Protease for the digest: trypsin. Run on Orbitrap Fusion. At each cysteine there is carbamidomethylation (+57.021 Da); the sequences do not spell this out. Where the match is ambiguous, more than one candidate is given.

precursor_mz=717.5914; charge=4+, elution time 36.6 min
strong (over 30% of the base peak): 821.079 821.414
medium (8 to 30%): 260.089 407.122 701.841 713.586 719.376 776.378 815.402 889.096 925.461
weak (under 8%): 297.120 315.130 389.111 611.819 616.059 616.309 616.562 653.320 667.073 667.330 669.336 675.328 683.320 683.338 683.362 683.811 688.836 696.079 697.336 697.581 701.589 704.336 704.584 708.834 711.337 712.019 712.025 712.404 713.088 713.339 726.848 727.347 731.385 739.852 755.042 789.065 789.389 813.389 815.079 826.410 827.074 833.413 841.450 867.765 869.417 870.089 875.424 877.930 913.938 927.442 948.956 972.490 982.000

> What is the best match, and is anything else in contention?
SDGM(+15.99)PTYHLANIVDDHLMETSHVIR
Chance of being right: 0.99
Other possibilities: none

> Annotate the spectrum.
y6: 712.404
y7 +E: 841.450
y8 +M: 972.490
y10(2+) +HL: 611.819
y11(2+) +D: 669.336
y12(2+) +D: 726.848
y13(2+) +V: 776.378
y16(2+) +ANI: 925.461
y17(2+) +L: 982.000
y19(3+) +YH: 755.042
y21(3+) +PT: 821.079
y22(3+) +M(+15.99): 870.089
y23(3+) +G: 889.096
y23(4+): 667.073
y24(3+) +D: 927.442
b3 +SDG: 260.089
b4 +M(+15.99): 407.122
b4-H2O: 389.111
parent-CH4SO(4+): 701.589
parent-H2O(4+): 713.088
parent-NH3(4+): 713.339
y23(4+) 13C: 667.330
parent-CH4SO(4+) 13C: 701.841
parent-NH3(4+) 13C: 713.586
y12(2+) 13C: 727.347
y21(3+) 13C: 821.414